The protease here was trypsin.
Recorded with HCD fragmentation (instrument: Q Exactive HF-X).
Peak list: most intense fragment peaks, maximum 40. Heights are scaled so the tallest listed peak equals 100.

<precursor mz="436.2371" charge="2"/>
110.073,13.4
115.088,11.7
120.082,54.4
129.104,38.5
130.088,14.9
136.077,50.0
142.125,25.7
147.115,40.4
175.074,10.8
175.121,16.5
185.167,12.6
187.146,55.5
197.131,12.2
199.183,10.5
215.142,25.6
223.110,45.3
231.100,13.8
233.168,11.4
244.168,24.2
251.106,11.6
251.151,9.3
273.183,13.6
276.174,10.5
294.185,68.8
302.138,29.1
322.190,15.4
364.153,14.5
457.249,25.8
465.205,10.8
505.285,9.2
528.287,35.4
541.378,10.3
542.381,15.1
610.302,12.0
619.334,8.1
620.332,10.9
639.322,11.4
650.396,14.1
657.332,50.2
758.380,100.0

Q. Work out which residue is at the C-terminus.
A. It is lysine (K).

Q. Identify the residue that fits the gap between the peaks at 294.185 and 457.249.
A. That is a gap of 163.064, so it matches tyrosine (Y) (residue mass 163.063).

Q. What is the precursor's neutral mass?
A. (m/z − 1.00728) × 2 = 870.460 Da.

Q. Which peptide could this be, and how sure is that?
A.
* ITEAYFK (almost certain, 99%)

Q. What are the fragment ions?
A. y1 = 147.12, y2 = 294.19, y3 = 457.25, y4 = 528.29, y5 = 657.33, y6 = 758.38, b2 = 215.14, y1-H2O = 129.10, y1-NH3 = 130.09, y2-H2O = 276.17, y5-H2O = 639.32, b2-H2O = 197.13, a2 = 187.15, internal-TE = 231.10, internal-TEA = 302.14, internal-EAY = 364.15, internal-TEAY = 465.21, imm F = 120.08, imm Y = 136.08

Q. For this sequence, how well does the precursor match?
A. Taking 436.2316 as the calculated m/z, the error equals +12.5 ppm.

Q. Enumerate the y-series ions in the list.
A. y1, y2, y3, y4, y5 and y6.

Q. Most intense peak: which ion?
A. At m/z 758.380: y6, corresponding to the last 6 residues (TEAYFK), charge 1+.

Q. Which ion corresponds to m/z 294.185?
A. The ion y2 accounts for m/z 294.185: the last 2 residues (FK), charge 1+.